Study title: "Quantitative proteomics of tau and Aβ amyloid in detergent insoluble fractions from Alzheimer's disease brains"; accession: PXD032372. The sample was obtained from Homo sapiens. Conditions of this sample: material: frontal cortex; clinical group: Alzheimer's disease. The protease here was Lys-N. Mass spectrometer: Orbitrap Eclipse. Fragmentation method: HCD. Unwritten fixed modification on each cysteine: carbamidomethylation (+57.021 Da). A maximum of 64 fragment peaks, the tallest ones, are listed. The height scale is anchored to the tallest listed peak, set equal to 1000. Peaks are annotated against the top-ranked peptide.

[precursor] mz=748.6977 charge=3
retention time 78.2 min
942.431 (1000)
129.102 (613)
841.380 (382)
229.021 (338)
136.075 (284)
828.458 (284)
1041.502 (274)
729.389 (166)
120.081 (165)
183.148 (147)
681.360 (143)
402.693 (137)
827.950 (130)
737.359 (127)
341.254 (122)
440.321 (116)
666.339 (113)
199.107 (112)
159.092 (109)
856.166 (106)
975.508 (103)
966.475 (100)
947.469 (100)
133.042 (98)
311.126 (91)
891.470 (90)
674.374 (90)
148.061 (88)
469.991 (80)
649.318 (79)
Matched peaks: 133.042 = imm C(cam), 136.075 = imm Y, 148.061 = y1, 311.126 = y2, 341.254 = b3, 440.321 = b4, 681.360 = y5, 729.389 = b6, 828.458 = b7, 841.380 = y6, 942.431 = y7, 975.508 = b8, 1041.502 = y8
Leading candidate: KLVVECVM(ox)NNVTCTRIYE
Confidence: near certain, 99%
Alternative assignments: nothing close
Modifications: oxidation on M8
Chemical formula: C94H158N26O31S3
Calculated monoisotopic mass: 2243.0748 Da
Precursor error: -1.6 ppm
Bond coverage: 11 of 17
Source protein: Fatty acid-binding protein 5 (FABP5, Q01469)
Protein positions: 115-132
Organism: Homo sapiens
Order not shown by the fragments: K1-V3, E5-C6, T14-I16